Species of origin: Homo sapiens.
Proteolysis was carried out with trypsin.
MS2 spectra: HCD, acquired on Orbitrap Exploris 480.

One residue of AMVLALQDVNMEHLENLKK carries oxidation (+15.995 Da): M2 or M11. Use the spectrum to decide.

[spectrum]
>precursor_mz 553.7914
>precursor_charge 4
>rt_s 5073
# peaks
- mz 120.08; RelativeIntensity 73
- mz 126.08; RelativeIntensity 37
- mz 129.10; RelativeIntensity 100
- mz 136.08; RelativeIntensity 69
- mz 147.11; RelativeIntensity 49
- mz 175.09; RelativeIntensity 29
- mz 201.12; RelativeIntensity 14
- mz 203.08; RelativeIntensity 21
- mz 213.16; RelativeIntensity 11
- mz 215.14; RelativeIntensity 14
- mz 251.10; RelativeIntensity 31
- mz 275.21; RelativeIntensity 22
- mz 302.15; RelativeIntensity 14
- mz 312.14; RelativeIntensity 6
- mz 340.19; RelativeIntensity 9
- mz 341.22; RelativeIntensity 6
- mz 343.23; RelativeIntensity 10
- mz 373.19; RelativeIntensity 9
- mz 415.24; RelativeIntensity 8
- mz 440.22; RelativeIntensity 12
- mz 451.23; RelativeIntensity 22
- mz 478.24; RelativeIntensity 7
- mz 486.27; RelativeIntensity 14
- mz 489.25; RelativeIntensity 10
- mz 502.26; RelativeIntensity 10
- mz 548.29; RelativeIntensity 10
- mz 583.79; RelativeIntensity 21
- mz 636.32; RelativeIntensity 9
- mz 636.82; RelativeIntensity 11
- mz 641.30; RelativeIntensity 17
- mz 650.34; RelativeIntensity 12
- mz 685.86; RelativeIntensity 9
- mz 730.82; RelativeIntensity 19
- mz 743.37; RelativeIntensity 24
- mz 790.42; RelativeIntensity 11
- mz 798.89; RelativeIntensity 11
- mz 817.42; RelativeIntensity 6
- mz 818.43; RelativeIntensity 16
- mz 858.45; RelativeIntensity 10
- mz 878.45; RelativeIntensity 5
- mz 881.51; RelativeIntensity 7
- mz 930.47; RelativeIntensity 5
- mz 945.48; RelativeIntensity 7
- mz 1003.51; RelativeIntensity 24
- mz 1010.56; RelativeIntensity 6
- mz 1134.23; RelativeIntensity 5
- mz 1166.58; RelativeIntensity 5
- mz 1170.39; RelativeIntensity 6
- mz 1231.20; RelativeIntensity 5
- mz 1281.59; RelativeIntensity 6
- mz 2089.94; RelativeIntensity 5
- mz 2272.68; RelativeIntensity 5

The answer is M11, corresponding to AMVLALQDVNM(ox)EHLENLKK. It is M11, and not M2, that fits b2 at 203.08, b5 at 486.27 and y12^2 at 743.37.

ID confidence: secure
Peak assignments: 129.10 = y1-18, 147.11 = y1, 175.09 = a2, 203.08 = b2, 275.21 = y2, 302.15 = b3, 415.24 = b4, 486.27 = b5, 636.32 = y10^2, 636.82 = y10^2 isotope, 685.86 = y11^2, 743.37 = y12^2, 798.89 = y13-17^2, 1010.56 = y8